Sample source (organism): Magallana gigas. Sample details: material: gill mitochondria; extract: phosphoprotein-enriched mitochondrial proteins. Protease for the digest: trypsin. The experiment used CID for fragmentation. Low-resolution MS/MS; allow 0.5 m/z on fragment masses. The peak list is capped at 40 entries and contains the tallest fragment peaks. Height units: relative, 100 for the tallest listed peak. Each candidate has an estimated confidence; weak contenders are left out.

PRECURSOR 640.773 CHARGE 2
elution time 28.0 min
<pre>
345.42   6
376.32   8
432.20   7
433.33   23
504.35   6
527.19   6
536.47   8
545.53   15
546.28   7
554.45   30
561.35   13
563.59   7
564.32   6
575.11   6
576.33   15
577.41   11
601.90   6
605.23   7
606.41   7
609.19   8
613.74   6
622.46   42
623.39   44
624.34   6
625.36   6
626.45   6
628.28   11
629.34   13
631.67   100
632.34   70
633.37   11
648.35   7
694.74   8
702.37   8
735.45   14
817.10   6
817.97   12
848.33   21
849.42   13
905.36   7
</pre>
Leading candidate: (+42.01)-MEENSSGAGTQK [confident, 99%]
Modified residues: acetylation on the N-terminus
Theoretical neutral mass: 1279.5350 Da
Bond coverage: 8 of 11
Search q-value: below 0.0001
Observed mass: 1279.531 Da
Residues the ladder does not order: T10-K12
Fragment annotation:
y(3)	376.32
b(3)	432.20
y(4)	433.33
y(5)	504.35
y(11)-H2O^2	545.53
b(4)	546.28
y(11)^2	554.45
y(6)	561.35
a(5)	605.23
precursor-H2O^2	631.67
y(7)	648.35
b(6)-H2O	702.37
y(8)	735.45
b(8)	848.33
y(9)	849.42
b(9)	905.36